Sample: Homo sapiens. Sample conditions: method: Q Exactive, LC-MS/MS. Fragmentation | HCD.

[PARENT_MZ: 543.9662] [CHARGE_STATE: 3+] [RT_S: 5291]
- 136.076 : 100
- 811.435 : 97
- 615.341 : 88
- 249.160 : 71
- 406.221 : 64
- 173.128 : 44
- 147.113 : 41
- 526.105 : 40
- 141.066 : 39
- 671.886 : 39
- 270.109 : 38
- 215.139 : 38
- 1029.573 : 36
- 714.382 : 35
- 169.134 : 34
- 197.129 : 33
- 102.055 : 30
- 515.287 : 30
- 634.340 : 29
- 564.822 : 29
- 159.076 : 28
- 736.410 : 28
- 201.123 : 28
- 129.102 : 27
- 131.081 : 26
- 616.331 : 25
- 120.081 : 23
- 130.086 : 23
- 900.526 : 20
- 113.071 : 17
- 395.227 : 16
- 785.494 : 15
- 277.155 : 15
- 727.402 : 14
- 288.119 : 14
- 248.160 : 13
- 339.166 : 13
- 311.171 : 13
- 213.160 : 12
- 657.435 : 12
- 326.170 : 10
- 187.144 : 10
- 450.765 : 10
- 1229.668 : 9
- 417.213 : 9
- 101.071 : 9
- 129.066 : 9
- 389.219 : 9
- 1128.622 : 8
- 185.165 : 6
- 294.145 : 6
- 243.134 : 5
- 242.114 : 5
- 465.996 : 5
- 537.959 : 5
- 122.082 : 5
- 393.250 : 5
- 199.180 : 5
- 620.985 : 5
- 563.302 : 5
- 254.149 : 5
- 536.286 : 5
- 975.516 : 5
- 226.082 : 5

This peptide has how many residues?
It has 15 residues.

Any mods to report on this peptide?
No, none to report.

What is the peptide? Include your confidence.
GTEITVEDQLARGLK [confident, 99%]

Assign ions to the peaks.
147.113 [y1], 657.435 [y6], 785.494 [y7], 393.250 [y7^2], 900.526 [y8], 450.765 [y8^2], 1029.573 [y9], 515.287 [y9^2], 1128.622 [y10], 564.822 [y10^2], 1229.668 [y11], 615.341 [y11^2], 671.886 [y12^2], 736.410 [y13^2], 159.076 [b2], 288.119 [b3], 129.102 [y1-H2O], 130.086 [y1-NH3], 727.402 [y13-H2O^2], 141.066 [b2-H2O], 270.109 [b3-H2O], 131.081 [a2], 537.959 [prec-H2O^3], 101.071 [immonium Q], 102.055 [immonium E]

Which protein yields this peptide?
Non-selective voltage-gated ion channel VDAC1 (VDAC1, P21796), residues 82 to 96.

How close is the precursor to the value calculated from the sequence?
The theoretical value, m/z 543.9651, yields a relative error of +2.1 ppm.